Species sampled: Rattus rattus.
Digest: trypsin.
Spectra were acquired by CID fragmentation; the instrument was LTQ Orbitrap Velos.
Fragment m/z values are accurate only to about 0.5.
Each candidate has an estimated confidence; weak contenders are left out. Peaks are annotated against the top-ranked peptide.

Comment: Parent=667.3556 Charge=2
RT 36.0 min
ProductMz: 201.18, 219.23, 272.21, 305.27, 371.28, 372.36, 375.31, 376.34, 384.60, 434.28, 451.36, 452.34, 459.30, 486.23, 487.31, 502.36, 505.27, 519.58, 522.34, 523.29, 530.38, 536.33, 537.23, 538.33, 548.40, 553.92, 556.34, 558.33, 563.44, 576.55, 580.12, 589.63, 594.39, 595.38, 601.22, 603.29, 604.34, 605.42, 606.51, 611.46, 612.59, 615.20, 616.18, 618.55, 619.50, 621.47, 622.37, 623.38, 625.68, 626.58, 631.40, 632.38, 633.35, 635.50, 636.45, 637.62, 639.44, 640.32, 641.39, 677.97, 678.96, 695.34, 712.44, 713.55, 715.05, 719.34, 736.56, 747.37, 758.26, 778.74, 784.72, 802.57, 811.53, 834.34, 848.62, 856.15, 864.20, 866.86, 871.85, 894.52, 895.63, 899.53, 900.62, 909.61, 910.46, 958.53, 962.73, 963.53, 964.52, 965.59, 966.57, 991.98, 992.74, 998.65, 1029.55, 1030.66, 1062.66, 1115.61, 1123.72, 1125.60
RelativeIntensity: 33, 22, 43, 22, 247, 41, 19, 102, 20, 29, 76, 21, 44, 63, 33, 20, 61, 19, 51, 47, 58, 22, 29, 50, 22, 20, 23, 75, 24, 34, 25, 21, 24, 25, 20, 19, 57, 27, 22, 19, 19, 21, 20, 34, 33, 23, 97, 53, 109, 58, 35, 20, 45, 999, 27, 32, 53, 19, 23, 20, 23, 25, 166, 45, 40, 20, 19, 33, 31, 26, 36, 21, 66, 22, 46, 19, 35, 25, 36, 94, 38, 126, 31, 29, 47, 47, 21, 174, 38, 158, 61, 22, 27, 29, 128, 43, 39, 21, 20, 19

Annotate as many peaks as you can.
- y2 +PR, 272.21
- y3 +V, 371.28
- y4 +D, 486.23
- y6 +PE, 712.44
- y7 +V, 811.53
- y8 +M(+15.99), 958.53
- b1 +(+304.21)-A, 376.34
- b3 +M(+15.99)V, 622.37
- b5 +PE, 848.62
- b6 +D, 963.53
- b7 +V, 1062.66
- y6-NH3, 695.34
- b2-H2O, 505.27
- b3-H2O, 604.34
- a3, 594.39
- y3+i, 372.36
- b3+i, 623.38
- y6+i, 713.55
- b6+i, 964.52

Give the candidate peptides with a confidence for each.
1. (+304.21)-AM(+15.99)VPEDVPR	near certain, 99%

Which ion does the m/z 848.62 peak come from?
m/z 848.62 = b5; the first 5 residues (AMVPE), charge 1+.

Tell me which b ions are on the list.
b1, b3, b5, b6 and b7.